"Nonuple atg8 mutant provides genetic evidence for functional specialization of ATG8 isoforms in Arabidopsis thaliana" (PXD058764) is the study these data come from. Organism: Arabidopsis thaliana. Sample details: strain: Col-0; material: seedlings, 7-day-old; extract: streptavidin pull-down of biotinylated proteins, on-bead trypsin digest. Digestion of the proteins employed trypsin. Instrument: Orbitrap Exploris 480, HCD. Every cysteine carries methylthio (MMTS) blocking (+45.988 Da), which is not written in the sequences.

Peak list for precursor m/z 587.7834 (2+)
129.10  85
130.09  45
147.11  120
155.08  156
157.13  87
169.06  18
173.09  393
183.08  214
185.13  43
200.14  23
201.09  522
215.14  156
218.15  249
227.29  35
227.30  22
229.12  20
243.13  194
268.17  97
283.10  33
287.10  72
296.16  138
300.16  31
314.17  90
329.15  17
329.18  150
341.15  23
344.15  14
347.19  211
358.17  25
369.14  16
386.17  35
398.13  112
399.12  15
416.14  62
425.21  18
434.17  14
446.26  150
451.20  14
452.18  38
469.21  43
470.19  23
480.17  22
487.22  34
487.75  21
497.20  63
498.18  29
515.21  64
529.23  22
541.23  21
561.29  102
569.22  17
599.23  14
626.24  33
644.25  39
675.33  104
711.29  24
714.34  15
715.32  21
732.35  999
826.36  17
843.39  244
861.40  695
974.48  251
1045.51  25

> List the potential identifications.
EALEGNDVEAK (prob. 99%)

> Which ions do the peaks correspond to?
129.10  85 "y1-18"
130.09  45 "y1-17"
147.11  120 "y1"
155.08  156 "n/a"
157.13  87 "internal AL-28"
169.06  18 "n/a"
173.09  393 "a2"
183.08  214 "b2-18"
185.13  43 "internal AL"
200.14  23 "y2-18"
201.09  522 "b2"
215.14  156 "internal LE-28"
218.15  249 "y2"
227.29  35 "n/a"
227.30  22 "n/a"
229.12  20 "internal VE"
243.13  194 "internal LE"
268.17  97 "n/a"
283.10  33 "n/a"
287.10  72 "internal GND"
296.16  138 "b3-18"
300.16  31 "internal LEG"
314.17  90 "b3"
329.15  17 "internal NDV"
329.18  150 "y3-18"
341.15  23 "n/a"
344.15  14 "internal DVE"
347.19  211 "y3"
358.17  25 "n/a"
369.14  16 "n/a"
386.17  35 "internal GNDV"
398.13  112 "n/a"
399.12  15 "n/a"
416.14  62 "internal EGND"
425.21  18 "b4-18"
434.17  14 "n/a"
446.26  150 "y4"
451.20  14 "n/a"
452.18  38 "n/a"
469.21  43 "n/a"
470.19  23 "n/a"
480.17  22 "n/a"
487.22  34 "n/a"
487.75  21 "y9^2+"
497.20  63 "n/a"
498.18  29 "n/a"
515.21  64 "n/a"
529.23  22 "n/a"
541.23  21 "n/a"
561.29  102 "y5"
569.22  17 "n/a"
599.23  14 "n/a"
626.24  33 "n/a"
644.25  39 "n/a"
675.33  104 "y6"
711.29  24 "b7-18"
714.34  15 "y7-18"
715.32  21 "y7-17"
732.35  999 "y7"
826.36  17 "n/a"
843.39  244 "y8-18"
861.40  695 "y8"
974.48  251 "y9"
1045.51  25 "y10"

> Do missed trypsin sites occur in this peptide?
Zero missed sites.

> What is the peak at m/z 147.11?
m/z 147.11 is assigned as y1, that is, the last residue (K), charge 1+.

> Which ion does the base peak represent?
m/z: 732.35 | Ion: y7 | Description: the last 7 residues (GNDVEAK), charge 1+

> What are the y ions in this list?
y1, y2, y3, y4, y5, y6, y7, y8, y9 and y10.